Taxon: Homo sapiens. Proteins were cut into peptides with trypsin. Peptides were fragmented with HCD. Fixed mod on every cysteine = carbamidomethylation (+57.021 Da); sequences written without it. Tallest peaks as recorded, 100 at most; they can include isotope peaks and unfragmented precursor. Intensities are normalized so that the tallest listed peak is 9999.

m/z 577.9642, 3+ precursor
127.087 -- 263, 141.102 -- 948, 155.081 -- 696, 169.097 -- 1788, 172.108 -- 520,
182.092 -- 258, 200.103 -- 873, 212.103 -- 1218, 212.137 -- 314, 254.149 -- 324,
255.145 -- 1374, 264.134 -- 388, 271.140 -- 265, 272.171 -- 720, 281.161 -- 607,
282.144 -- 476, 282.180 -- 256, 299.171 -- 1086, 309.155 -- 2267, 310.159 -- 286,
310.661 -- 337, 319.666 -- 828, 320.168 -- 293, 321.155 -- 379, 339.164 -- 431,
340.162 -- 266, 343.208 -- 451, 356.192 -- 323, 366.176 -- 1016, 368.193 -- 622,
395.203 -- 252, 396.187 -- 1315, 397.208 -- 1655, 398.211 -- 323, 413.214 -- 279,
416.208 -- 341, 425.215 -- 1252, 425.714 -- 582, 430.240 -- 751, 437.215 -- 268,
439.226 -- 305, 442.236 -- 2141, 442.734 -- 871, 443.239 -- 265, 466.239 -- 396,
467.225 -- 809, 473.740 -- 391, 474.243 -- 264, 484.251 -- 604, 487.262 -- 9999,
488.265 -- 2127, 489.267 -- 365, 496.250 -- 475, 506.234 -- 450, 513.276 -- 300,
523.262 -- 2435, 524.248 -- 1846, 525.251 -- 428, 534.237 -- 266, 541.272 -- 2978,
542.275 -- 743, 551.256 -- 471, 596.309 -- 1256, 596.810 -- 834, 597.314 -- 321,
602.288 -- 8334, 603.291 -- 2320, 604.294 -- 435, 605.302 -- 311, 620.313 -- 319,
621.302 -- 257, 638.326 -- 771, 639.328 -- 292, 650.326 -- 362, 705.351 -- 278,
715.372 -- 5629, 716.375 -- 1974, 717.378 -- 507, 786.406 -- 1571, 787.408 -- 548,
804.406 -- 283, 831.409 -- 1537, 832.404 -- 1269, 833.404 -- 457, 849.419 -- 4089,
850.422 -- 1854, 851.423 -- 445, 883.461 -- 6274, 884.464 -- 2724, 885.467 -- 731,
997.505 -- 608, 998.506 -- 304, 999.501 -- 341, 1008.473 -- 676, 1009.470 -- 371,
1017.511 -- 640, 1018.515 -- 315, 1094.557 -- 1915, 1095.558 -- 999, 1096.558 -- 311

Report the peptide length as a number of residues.
Residue count: 19.

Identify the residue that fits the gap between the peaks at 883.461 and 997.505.
The spacing of 114.044 matches asparagine (N), whose residue mass is 114.043.

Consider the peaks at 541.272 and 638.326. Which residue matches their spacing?
The two peaks differ by 97.054; this matches proline (P), residue mass 97.053.

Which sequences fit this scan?
- QAVGGAGPPNPAIN[Deamidated]GSAPR	99%

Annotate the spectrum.
127.087 int(GP-CO) | 141.102 int(PA-CO) | 155.081 int(GP) | 169.097 int(PA) | 172.108 y3^2 | 182.092 b2-H2O | 200.103 b2 | 212.103 int(PN) | 255.145 y2-NH3 | 272.171 y2 | 281.161 b3-H2O | 282.144 b3-NH3 | 282.180 int(PAI) | 299.171 b3 | 309.155 int(PPN) | 310.159 int(PPN) iso1 | 339.164 b4-NH3 | 343.208 y3 | 356.192 b4 | 366.176 int(GPPN) | 395.203 b5-H2O | 396.187 b5-NH3 | 397.208 int(PAIN[Deamidated]) | 398.211 int(PAIN[Deamidated]) iso1 | 413.214 b5 | 430.240 y4 | 442.236 y9^2 | 442.734 y9^2 iso1 | 443.239 y9^2 iso2 | 466.239 b6-H2O | 467.225 b6-NH3 | 484.251 b6 | 487.262 y5 | 488.265 y5 iso1 | 489.267 y5 iso2 | 513.276 a7 | 523.262 b7-H2O | 524.248 b7-NH3 | 525.251 b7-NH3 iso1 | 541.272 b7 | 542.275 b7 iso1 | 596.309 y12^2 | 596.810 y12^2 iso1 | 597.314 y12^2 iso2 | 602.288 y6 | 603.291 y6 iso1 | 604.294 y6 iso2 | 605.302 y6 iso3 | 620.313 b8-H2O | 621.302 b8-NH3 | 638.326 b8 | 639.328 b8 iso1 | 715.372 y7 | 716.375 y7 iso1 | 717.378 y7 iso2 | 786.406 y8 | 787.408 y8 iso1 | 831.409 b10-H2O | 849.419 b10 | 850.422 b10 iso1 | 851.423 b10 iso2 | 883.461 y9 | 884.464 y9 iso1 | 885.467 y9 iso2 | 997.505 y10 | 998.506 y10 iso1 | 999.501 b12-H2O | 1017.511 b12 | 1018.515 b12 iso1 | 1094.557 y11 | 1095.558 y11 iso1 | 1096.558 y11 iso2

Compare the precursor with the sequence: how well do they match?
Against the calculated m/z of 577.9639, the error is +0.4 ppm.

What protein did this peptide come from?
SHC-transforming protein 1 (SHC1, P29353), residues 438 to 456.

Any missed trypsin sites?
Zero.

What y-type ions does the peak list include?
y2, y3, y4, y5, y6, y7, y8, y9, y10, y11 and y12.